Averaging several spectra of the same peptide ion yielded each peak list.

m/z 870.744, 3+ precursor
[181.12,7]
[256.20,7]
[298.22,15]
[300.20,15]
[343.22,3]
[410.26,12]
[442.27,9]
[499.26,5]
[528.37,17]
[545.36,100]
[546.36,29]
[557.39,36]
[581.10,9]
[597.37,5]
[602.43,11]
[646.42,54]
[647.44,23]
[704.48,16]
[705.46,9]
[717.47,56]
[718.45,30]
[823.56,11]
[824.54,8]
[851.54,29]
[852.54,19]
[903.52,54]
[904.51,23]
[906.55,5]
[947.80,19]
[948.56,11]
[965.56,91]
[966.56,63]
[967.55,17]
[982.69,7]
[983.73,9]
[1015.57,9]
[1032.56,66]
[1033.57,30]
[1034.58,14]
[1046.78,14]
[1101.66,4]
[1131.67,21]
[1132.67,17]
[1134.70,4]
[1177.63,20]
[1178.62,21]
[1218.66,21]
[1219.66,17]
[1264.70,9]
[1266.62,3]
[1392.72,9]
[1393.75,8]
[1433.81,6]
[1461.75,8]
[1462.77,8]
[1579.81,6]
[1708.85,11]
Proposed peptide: RWVDFFNPDSQSVEWATPWSR
Confidence in the match: 99%
Chemical formula: C121H164N32O34 | Backbone bonds with an ion: 15 of 20
Matched peaks:
b2 343.22
b3 442.27
y4-NH3 528.37
y4 545.36
y4 M+1 546.36
b4 557.39
y5 646.42
y5 M+1 647.44
b5 704.48
b5 M+1 705.46
y6 717.47
y6 M+1 718.45
y14(2+) or a6 823.56
b6 851.54
b6 M+1 852.54
y7 903.52
y7 M+1 904.51
b15(2+) 947.80
b7 965.56
b7 M+1 966.56
y8-NH3 1015.57
y8 1032.56
y9 1131.67
y9 M+1 1132.67
y19(2+) 1134.70
b9 1177.63
y10 or b20(2+) 1218.66
b10 1264.70
b11 1392.72
b11 M+1 1393.75
y12 1433.81
b12-H2O 1461.75

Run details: Species sampled: Zea mays. Which fragmentation method? HCD. Fragments were measured at unit resolution, so match them within 0.5 m/z.